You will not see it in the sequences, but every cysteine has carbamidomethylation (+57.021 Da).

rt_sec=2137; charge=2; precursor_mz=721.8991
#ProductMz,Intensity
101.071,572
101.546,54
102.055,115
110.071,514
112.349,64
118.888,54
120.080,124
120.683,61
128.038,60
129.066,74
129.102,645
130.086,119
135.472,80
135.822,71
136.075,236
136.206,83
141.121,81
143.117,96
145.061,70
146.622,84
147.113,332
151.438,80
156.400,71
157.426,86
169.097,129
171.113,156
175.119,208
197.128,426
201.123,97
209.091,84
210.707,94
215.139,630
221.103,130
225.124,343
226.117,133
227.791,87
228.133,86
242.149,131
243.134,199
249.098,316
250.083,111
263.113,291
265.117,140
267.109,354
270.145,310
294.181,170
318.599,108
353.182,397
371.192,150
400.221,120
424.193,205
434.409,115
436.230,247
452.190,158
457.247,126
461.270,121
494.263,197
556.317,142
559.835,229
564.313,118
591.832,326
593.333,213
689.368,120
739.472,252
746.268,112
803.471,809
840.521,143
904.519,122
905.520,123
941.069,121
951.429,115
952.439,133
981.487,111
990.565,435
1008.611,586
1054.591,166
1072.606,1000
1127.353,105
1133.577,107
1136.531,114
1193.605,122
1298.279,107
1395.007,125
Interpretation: EIQPATPIVM[Oxidation]VTK, probability 99%
Modified residues: oxidation on M10; Formula: C64H111N15O20S; Calculated monoisotopic mass: 1441.7851 Da; Precursor error: -1.0 ppm; Backbone bonds with an ion: 7 of 12
Peak labels: {"1072.61": "y10", "803.47": "y7", "129.10": "y1-H2O", "215.14": "a2", "1008.61": "y10-CH4SO", "101.07": "imm(Q)", "353.18": "b3-H2O", "225.12": "b2-H2O", "147.11": "y1", "591.83": "y11-H2O++", "270.15": "int. PAT", "739.47": "y7-CH4SO", "593.33": "y5", "243.13": "b2", "494.26": "y4", "1054.59": "y10-H2O", "371.19": "b3", "840.52": "y8-CH4SO", "556.32": "int. PIVM[Oxidation]V", "457.25": "int. PIVM[Oxidation]", "905.52": "y8 isotope", "904.52": "y8", "130.09": "y1-NH3", "102.06": "a1"}

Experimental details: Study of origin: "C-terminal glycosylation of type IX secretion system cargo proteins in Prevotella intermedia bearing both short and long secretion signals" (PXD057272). Taxon: Prevotella intermedia ATCC 25611 = DSM 20706. Conditions of this sample: strain: ATCC 25611; medium: brain-heart infusion and tryptic soy broth with hemin, vitamin K and cysteine; time: 24 h growth. Proteins were proteolysed with trypsin. Acquisition was done on Orbitrap Fusion Lumos.